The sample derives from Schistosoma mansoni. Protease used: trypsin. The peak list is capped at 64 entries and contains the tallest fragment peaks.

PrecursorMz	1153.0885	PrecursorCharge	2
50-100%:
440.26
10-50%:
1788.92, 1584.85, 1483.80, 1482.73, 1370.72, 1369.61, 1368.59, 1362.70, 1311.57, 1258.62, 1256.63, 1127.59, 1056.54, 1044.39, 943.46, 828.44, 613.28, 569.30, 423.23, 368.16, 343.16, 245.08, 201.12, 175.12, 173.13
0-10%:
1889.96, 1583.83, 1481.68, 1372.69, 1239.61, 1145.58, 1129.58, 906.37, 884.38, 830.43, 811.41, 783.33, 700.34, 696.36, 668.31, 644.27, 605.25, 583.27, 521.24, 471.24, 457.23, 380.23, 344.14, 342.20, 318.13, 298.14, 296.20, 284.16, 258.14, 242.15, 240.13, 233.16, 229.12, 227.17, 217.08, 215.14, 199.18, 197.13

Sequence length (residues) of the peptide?
Residue count: 21.

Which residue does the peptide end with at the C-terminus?
Arginine, i.e. R.

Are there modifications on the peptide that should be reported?
No, none to report.

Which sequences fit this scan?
{"TVTDTGFTLLEALDKMEPPAR": "confident, 99%"}

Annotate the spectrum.
a2 at 173.13 | y1 at 175.12 | int(TL-H2O) at 197.13 | int(LL-CO) at 199.18 | b2 at 201.12 | int(TL) at 215.14 | int(TD) at 217.08 | int(LL) at 227.17 | int(LD) at 229.12 | b3-H2O at 284.16 | int(TDT) at 318.13 | y4-NH3 at 423.23 | y4 at 440.26 | y5 at 569.30 | y6 at 700.34 | y7-NH3 at 811.41 | y7 at 828.44 | y8 at 943.46 | y9 at 1056.54 | y10 at 1127.59 | y11-NH3 at 1239.61 | y11 at 1256.63 | b13 at 1362.70 | y14 at 1583.83

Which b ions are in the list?
b2 and b13.